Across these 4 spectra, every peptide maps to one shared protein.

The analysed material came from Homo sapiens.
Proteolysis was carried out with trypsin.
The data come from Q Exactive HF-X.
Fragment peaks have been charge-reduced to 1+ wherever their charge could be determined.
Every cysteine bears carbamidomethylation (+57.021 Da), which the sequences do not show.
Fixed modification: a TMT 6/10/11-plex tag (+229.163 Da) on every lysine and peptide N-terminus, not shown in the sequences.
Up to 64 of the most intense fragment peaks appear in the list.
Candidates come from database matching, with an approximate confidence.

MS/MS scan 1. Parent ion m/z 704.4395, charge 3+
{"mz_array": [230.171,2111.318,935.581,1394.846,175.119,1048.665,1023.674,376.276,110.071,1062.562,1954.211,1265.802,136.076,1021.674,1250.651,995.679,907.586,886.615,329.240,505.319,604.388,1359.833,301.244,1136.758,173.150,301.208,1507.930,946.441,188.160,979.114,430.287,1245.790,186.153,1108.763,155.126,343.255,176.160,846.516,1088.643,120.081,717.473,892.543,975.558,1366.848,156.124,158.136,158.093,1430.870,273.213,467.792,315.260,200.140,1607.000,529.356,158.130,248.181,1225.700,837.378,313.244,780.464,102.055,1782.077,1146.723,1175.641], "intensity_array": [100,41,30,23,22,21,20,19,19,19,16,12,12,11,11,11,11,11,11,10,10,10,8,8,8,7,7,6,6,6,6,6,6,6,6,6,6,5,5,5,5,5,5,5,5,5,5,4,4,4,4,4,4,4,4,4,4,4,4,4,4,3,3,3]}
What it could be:
1. VTVKHLEEIVEK (prob. 99%)
Interpreted peaks: 376.276 y1, 505.319 y2, 604.388 y3, 717.473 y4, 846.516 y5, 975.558 y6, 1088.643 y7, 1225.700 y8, 329.240 b1, 430.287 b2, 529.356 b3, 886.615 b4, 1023.674 b5, 1136.758 b6, 1265.802 b7, 1394.846 b8, 1507.930 b9, 1607.000 b10, 301.244 a1, 995.679 a5, 1108.763 a6, 1366.848 a8, 2111.318 p, 102.055 immonium E, 110.071 immonium H, 230.171 tag ion

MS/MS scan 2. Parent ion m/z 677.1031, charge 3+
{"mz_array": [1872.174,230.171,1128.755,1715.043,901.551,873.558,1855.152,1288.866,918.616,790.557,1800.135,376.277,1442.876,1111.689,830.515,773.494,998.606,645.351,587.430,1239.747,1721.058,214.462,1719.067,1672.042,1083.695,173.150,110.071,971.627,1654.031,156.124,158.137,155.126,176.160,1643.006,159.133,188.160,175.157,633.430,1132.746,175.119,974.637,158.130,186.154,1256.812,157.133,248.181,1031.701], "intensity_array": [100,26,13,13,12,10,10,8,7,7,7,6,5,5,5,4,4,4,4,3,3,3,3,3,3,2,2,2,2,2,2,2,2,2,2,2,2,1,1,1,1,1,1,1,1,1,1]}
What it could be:
1. KGEGAPIQGKK (prob. 99%)
Interpreted peaks: 376.277 y1, 790.557 y3, 918.616 y4, 1031.701 y5, 1128.755 y6, 1256.812 y8, 1442.876 y10, 587.430 b1, 773.494 b3, 830.515 b4, 901.551 b5, 998.606 b6, 1111.689 b7, 1239.747 b8, 1654.031 b10, 873.558 a5, 1083.695 a7, 230.171 tag ion

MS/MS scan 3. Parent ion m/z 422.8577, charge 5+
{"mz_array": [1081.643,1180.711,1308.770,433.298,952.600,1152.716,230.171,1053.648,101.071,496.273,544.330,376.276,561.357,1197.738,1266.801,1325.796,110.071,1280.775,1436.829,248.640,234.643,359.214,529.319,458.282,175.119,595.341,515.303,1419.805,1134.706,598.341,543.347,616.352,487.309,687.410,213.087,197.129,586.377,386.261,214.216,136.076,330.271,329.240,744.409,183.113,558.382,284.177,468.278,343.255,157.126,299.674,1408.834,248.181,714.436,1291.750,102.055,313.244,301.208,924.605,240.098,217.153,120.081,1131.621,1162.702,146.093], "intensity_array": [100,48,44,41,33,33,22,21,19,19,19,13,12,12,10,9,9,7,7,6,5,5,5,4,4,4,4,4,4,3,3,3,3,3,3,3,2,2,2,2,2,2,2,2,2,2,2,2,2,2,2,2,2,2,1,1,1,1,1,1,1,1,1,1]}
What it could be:
1. EHVKEVQQLQGK (prob. 99%)
Interpreted peaks: 376.276 y1, 433.298 y2, 217.153 y2^2+, 561.357 y3, 359.214 b1, 496.273 b2, 248.640 b2^2+, 595.341 b3, 952.600 b4, 1081.643 b5, 1180.711 b6, 1308.770 b7, 1436.829 b8, 543.347 y3-H2O, 544.330 y3-NH3, 1162.702 b6-H2O, 1291.750 b7-NH3, 1419.805 b8-NH3, 468.278 a2, 924.605 a4, 1053.648 a5, 1152.716 a6, 1280.775 a7, 1408.834 a8, 487.309 int. KE, 586.377 int. VKE, 714.436 int. KEVQ, 101.071 immonium Q, 102.055 immonium E, 110.071 immonium H, 230.171 tag ion

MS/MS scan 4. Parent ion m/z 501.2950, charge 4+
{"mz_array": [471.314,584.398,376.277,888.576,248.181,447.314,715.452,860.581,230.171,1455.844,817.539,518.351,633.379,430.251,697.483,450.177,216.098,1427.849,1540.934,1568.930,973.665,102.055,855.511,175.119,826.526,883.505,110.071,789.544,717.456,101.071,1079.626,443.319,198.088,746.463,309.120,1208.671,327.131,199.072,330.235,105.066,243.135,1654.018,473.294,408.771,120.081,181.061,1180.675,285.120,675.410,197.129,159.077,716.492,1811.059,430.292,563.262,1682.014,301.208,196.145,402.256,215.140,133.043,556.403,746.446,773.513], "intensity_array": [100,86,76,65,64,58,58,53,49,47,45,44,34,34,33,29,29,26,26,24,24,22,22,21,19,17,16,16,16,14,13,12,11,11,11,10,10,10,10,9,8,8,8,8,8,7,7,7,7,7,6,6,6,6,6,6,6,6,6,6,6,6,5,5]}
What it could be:
1. QLLLESQSQLDAAK (prob. 99%)
Interpreted peaks: 376.277 y1, 447.314 y2, 518.351 y3, 633.379 y4, 746.463 y5, 471.314 b2, 584.398 b3, 697.483 b4, 826.526 b5, 430.292 y2-NH3, 330.235 a1, 443.319 a2, 556.403 a3, 101.071 immonium Q, 102.055 immonium E, 230.171 tag ion

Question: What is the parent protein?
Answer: Ribosome-binding protein 1 (RRBP1, Q9P2E9).

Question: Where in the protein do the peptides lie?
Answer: KGEGAPIQGKK (539-549), EHVKEVQQLQGK (768-779), VTVKHLEEIVEK (1172-1183), QLLLESQSQLDAAK (1228-1241).

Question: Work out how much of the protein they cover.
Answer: They cover 3% of the protein, 49 of its 1410 residues.